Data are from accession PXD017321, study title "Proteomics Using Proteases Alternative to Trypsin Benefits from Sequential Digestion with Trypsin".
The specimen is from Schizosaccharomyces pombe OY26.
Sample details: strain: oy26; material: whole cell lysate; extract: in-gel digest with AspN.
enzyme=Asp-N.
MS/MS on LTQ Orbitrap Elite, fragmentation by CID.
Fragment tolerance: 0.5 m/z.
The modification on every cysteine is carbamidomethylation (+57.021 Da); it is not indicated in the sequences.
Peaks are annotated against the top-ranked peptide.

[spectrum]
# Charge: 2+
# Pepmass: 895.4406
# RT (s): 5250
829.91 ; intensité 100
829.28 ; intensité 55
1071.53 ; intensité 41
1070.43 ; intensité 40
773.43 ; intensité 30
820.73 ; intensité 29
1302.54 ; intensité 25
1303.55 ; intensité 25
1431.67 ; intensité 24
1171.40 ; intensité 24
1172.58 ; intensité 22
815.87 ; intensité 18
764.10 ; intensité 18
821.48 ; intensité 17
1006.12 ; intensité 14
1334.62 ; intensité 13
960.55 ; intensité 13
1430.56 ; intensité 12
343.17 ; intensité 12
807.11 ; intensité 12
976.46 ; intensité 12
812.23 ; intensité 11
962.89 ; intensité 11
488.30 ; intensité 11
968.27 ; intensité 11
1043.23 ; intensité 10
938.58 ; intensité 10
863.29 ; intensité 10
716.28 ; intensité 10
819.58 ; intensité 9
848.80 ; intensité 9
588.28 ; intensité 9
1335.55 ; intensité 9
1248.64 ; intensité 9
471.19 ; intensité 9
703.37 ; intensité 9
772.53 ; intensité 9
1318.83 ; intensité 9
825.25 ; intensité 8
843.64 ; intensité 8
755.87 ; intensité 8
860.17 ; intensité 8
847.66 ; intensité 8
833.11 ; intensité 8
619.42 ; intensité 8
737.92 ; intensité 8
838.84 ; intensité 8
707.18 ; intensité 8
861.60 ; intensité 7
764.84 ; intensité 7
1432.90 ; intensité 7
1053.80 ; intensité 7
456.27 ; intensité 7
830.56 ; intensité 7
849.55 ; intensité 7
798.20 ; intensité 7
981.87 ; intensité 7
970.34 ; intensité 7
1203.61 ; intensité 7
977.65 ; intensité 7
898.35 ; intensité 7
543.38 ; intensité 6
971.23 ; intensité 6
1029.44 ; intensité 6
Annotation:
ion	m/z
y4	488.30
y5 +M	619.42
y12	1334.62
b4	343.17
b5 +L	456.27
b6 +S	543.38
b11	1070.43
b12 +T	1171.40
b13 +M	1302.54
b14 +Q	1430.56
b16++ +NL	829.91
y4-NH3	471.19
b9-H2O	825.25
b12 isotope	1172.58
b13 isotope	1303.55
y12 isotope	1335.55
Top hit: DGGLLSGNEKVTMQNLN - high
Modified residues: none; Elemental formula: C73H124N22O28S; Calculated monoisotopic mass: 1788.8676 Da; Cleavages seen: 8 of 16; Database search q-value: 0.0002; Species: Homo sapiens; Neutral mass: 1788.867 Da; Residues whose order the peaks leave open: D1-L4, G7-V11, N15-L16